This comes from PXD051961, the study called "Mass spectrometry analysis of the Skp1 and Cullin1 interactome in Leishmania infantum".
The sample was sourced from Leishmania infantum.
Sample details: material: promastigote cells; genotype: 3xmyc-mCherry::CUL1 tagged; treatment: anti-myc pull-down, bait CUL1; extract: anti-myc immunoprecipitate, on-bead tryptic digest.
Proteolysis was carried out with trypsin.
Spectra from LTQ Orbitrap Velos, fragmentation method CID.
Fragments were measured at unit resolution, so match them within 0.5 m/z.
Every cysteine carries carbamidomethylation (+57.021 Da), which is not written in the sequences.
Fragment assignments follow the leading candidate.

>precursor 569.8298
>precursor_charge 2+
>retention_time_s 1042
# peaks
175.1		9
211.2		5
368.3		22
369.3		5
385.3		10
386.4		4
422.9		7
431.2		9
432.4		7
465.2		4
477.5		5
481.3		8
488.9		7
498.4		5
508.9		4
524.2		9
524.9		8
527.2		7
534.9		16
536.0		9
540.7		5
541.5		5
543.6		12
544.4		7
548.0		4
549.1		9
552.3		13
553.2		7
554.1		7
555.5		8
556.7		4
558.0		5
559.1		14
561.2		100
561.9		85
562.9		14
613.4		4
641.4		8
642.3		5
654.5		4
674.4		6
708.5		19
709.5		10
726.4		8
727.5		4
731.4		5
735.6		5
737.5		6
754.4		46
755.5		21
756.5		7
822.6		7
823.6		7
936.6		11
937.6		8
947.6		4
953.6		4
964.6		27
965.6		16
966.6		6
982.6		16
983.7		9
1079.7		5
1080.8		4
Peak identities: y1 at 175.1, y3 at 385.3, y4 at 498.4, y6 at 708.5, y7 at 822.6, y8 at 982.6, b3 at 431.2, b5 at 641.4, b6 at 754.4, b8 at 964.6, y3-NH3 at 368.3, b8-NH3 at 947.6, a5 at 613.4, a6 at 726.4, a8 at 936.6, p-H2O 2+ at 561.2, y3-NH3 isotope at 369.3, y6 isotope at 709.5, b6 isotope at 755.5, y8 isotope at 983.7
What it could be:
1. RCNPILPLR 99%
Modified residues: only the fixed ones | Molecular formula: C49H87N17O12S | Monoisotopic mass: 1137.6441 Da | Mass error: +0.8 ppm | Matched intensity: 48% | Bond coverage: 6 of 8 | Neutral mass: 1137.645 Da | Order not shown by the fragments: P4-I5, P7-L8